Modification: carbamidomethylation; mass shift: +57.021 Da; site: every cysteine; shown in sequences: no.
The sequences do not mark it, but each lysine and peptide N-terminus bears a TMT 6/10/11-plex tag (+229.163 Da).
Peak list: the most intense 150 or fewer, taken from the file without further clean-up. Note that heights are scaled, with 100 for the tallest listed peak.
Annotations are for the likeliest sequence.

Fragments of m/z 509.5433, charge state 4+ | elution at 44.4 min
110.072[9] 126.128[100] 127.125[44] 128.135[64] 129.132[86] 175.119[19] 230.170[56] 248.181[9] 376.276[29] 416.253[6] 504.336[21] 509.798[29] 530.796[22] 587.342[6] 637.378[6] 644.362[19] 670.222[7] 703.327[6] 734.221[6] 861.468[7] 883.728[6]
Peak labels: 126.128 is reporter, 129.132 is reporter, 128.135 is reporter, 230.170 is cleaved tag, 127.125 is reporter, 376.276 is y1, 530.796 is b5²⁺, 504.336 is y2, 587.342 is b6²⁺, 416.253 is b1, 703.327 is b4
Top candidate: WDGDKLVCVQK
P(correct): 99%
Elemental formula: C83[13C]12H154N19[15N]3O24S
Calculated monoisotopic mass: 2034.1541 Da
Explained intensity: 79%
Bonds covered: 6 of 10
Order not fixed by the main ion series: D2-D4, V7-V9

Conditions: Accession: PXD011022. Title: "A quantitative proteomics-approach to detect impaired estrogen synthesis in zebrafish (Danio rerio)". The sample was sourced from Danio rerio. Digestion protease: trypsin. Source instrument: Q Exactive.